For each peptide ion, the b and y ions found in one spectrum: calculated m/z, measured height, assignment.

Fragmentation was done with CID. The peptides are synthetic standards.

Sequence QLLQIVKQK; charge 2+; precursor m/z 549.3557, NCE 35
856.561;1000 = y7
403.266;750 = y3
502.335;750 = y4
242.150;500 = b2
355.234;500 = b3
485.326;500 = y8++
615.419;500 = y5
743.477;500 = y6
428.784;250 = y7++
951.599;250 = b8
969.646;250 = y8

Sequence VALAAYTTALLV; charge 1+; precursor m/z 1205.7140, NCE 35
1088.635;1000 = b11
975.551;690 = b10
862.467;190 = b9
791.430;40 = b8

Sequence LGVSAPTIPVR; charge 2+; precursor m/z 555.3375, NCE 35
682.425;1000 = y6
428.250;350 = b5
840.494;240 = y8
371.240;220 = y3
753.462;120 = y7
739.435;80 = b8
470.285;70 = y9++
270.181;40 = b3
341.716;30 = y6++
357.213;30 = b4
484.324;20 = y4
585.372;20 = y5
377.235;10 = y7++
498.795;10 = y10++

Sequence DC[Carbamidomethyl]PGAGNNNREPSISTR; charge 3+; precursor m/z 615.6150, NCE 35
785.339;1000 = b15++
786.284;190 = b8
276.065;90 = b2
593.239;90 = b11++
672.834;80 = y12++
736.864;40 = y14++
501.176;20 = b5
530.281;20 = y9++
660.367;20 = y6
708.353;20 = y13++